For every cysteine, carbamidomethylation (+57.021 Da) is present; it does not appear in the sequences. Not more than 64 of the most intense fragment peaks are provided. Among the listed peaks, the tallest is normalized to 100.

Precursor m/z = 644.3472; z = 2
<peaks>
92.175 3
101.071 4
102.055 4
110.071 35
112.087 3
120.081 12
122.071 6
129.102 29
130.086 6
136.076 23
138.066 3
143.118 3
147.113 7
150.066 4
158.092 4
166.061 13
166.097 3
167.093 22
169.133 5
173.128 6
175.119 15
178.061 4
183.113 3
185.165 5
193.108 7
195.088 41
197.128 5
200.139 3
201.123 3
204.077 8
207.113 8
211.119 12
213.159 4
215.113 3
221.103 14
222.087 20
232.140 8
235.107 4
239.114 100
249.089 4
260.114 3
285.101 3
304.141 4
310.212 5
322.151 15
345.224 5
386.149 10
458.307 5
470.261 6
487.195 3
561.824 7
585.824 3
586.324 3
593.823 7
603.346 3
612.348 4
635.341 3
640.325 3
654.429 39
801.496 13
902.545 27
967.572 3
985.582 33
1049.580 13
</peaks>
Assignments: y1 (175.12), y2 (232.14), y3 (345.22), y4 (458.31), y6 (654.43), y7 (801.50), y8 (902.55), y9 (1049.58), y10 2+ (593.82), b2 (239.11), b3 (386.15), b4 (487.20), y1-NH3 (158.09), y2-NH3 (215.11), y9-CH4SO (985.58), y10-CH4SO 2+ (561.82), b2-H2O (221.10), b3-CH4SO (322.15), a2 (211.12), p-CH4SO 2+ (612.35), p-H2O 2+ (635.34), internal-PV-CO (169.13), internal-VL-CO (185.17), internal-PV (197.13), internal-VL (213.16), internal-M(ox)T (249.09), internal-HM(ox) (285.10), internal-PVL (310.21), imm(H) (110.07), imm(R-NH3) (112.09), imm(F) (120.08)
Candidates, best first:
* THM(ox)TFPVLLGR: 99%
Mods: oxidation on M3
Molecular formula: C58H94N16O15S
Calculated monoisotopic mass: 1286.6805 Da
Intensity explained: 61%
Backbone bonds with an ion: 9 of 10
Protein: Lipoprotein (VSAL_II0788, B6ES57)
Protein positions: 188-198
Taxon: Aliivibrio salmonicida

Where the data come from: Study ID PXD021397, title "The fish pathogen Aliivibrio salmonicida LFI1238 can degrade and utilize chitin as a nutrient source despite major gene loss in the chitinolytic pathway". The sample comes from Aliivibrio salmonicida LFI1238. Sample conditions: strain: LFI1238; medium: minimal medium with 1% beta-chitin as sole carbon source; time: mid-exponential phase. Digestion: trypsin. MS/MS on Q Exactive, fragmentation by HCD.